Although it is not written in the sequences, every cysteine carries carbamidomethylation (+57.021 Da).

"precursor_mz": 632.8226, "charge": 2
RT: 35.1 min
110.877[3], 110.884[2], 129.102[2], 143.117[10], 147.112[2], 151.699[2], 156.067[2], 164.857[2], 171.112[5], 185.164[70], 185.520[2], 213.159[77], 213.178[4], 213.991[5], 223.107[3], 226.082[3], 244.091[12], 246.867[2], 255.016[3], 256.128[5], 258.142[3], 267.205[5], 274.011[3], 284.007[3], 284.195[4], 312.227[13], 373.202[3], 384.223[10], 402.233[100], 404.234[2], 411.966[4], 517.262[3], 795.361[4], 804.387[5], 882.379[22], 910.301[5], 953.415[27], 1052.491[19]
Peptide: VLVASYDDPGTK
Match confidence: confident
Mods: none
Molecular formula: C56H89N13O20
Protein match: Protein FAM3D (FAM3D, Q96BQ1)
Protein positions: 142-153
Protein's organism: Homo sapiens
Residues the ladder does not order: V1-L2, S5-D7, P9-T11
Peak identities: 129.10 -> y1-H2O+, 143.12 -> int(VA-CO), 147.11 -> y1+, 171.11 -> int(VA), 185.16 -> a2+, 213.16 -> b2+, 256.13 -> int(PGT), 258.14 -> int(VAS), 284.20 -> int(LVA), 312.23 -> b3+, 384.22 -> y4-H2O+, 402.23 -> y4+, 517.26 -> y5+, 882.38 -> y8+, 953.42 -> y9+, 1052.49 -> y10+

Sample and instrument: Sample origin: Homo sapiens. Fragmented by HCD.